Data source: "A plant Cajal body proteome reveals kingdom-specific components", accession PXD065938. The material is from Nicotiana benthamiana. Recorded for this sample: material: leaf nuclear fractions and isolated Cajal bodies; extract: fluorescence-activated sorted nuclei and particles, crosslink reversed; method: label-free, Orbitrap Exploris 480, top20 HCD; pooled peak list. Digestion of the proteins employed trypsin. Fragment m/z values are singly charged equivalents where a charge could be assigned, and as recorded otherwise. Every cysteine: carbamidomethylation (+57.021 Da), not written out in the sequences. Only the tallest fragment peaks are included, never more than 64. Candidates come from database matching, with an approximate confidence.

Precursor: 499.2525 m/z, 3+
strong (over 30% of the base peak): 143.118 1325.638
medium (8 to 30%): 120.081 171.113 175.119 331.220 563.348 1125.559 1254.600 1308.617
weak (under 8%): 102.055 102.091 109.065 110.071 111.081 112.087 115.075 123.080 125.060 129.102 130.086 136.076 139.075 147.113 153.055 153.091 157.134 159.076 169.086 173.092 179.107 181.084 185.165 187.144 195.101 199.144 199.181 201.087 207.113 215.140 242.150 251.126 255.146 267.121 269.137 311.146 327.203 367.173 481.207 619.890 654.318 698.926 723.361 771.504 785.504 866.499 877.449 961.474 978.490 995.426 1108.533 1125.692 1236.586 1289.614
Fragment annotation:
m/z 175.12: y1 +R
m/z 331.22: y2 +R
m/z 877.45: y6
m/z 978.49: y7 +T
m/z 1125.56: y8 +F
m/z 1254.60: y9 +E
m/z 1325.64: y10 +A
m/z 171.11: b2 +GL
m/z 242.15: b3 +A
m/z 723.36: y5-17
m/z 1108.53: y8-17
m/z 1236.59: y9-18
m/z 1308.62: y10-17
m/z 654.32: y10-18^2+
m/z 143.12: a2
m/z 173.09: int(AE-28)
m/z 201.09: int(AE)
m/z 102.06: imm E
m/z 110.07: imm H
m/z 112.09: imm R-17
m/z 120.08: imm F
Candidates:
- GLAEFTHFFDRR: 99%
Theoretical neutral mass: 1494.7368 Da | Error: -0.8 ppm | Backbone bonds with an ion: 7 of 11 | Precursor neutral mass: 1494.736 Da